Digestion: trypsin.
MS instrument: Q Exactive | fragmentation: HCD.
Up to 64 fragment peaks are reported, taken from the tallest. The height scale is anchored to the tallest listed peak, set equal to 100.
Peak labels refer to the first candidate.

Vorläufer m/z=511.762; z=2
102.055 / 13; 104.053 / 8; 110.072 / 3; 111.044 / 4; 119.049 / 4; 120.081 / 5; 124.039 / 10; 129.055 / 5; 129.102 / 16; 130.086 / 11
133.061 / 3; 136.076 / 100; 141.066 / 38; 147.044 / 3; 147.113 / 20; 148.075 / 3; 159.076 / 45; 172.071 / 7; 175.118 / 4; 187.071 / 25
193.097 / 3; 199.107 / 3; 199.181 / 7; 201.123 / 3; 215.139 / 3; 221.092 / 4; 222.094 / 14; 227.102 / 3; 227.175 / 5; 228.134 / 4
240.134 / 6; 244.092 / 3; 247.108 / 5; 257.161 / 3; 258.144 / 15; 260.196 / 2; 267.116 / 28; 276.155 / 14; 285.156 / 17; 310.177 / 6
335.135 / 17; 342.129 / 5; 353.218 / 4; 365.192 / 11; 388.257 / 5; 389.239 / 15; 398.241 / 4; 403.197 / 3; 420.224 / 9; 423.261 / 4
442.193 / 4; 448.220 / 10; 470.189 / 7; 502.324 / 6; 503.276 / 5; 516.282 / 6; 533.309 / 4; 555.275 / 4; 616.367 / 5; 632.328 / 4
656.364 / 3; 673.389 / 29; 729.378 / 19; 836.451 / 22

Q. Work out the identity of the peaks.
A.
136.076	Imm-Y
159.076	a(2)+
673.389	y(6)+
187.071	b(2)+
836.451	y(7)+
147.113	y(1)+
335.135	int(YGN)
285.156	int(GNL)
129.102	y(1)-H2O+
258.144	y(2)-H2O+
389.239	y(3)+
276.155	y(2)+
102.055	Imm-E
130.086	y(1)-NH3+
448.220	int(YGNL)
172.071	int(GN)
199.181	int(LI-CO)
502.324	y(4)+
616.367	y(5)+
227.175	int(LI)
228.134	int(NL)
221.092	int(YG)
398.241	int(GNLI)
656.364	y(6)-NH3+
193.097	int(YG-CO)

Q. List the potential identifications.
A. {"GEYGNLIEK": "99%"}

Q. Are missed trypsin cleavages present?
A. No missed cleavages.